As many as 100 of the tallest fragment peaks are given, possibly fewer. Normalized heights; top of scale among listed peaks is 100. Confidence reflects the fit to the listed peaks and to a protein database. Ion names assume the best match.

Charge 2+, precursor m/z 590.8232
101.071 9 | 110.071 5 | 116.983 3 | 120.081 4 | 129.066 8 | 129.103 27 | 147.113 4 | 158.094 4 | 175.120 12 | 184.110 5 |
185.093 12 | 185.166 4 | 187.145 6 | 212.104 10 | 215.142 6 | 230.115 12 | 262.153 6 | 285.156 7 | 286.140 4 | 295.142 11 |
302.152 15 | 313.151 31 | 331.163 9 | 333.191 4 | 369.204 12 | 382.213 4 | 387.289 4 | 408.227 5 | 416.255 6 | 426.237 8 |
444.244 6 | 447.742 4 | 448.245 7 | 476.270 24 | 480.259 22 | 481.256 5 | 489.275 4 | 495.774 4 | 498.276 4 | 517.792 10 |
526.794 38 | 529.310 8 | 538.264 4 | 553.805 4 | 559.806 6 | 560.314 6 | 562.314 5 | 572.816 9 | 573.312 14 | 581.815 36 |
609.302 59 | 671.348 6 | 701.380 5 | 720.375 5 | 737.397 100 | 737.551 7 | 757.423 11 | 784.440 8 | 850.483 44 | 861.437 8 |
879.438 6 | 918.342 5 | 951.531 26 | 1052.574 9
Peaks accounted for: 101.07 [a2] | 120.08 [imm F] | 129.07 [b2] | 158.09 [y1-NH3] | 175.12 [y1] | 187.15 [internal-TL-CO] | 212.10 [b3-H2O] | 215.14 [internal-TL] | 230.12 [b3] | 262.15 [y2] | 313.15 [b4-H2O] | 331.16 [b4] | 333.19 [y3] | 369.20 [y6²⁺] | 416.26 [a5] | 426.24 [b5-H2O] | 444.24 [b5] | 476.27 [y8²⁺] | 480.26 [y4] | 517.79 [y9-H2O²⁺] | 526.79 [y9²⁺] | 562.31 [y10²⁺] | 581.82 [precursor-H2O²⁺] | 609.30 [y5] | 701.38 [b7] | 720.38 [y6-NH3] | 737.40 [y6] | 850.48 [y7] | 951.53 [y8] | 1052.57 [y9]
Peptide call: GATTLKEFASR
Match probability: 99%
Competing matches: none found
Modified residues: none; Calculated monoisotopic mass: 1179.6248 Da; Error: +6.0 ppm; Backbone bonds with an ion: 10 of 10; Protein match: Disulfide bond formation protein DsbA (C3Y92_17285, A0A4P6HRN0); Measured neutral mass: 1179.632 Da

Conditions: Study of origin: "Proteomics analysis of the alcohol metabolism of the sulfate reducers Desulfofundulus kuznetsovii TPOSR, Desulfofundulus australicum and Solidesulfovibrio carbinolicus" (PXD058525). The enzyme used for digestion was trypsin. Fragmentation was carried out by HCD, with Orbitrap Exploris 480 as the instrument.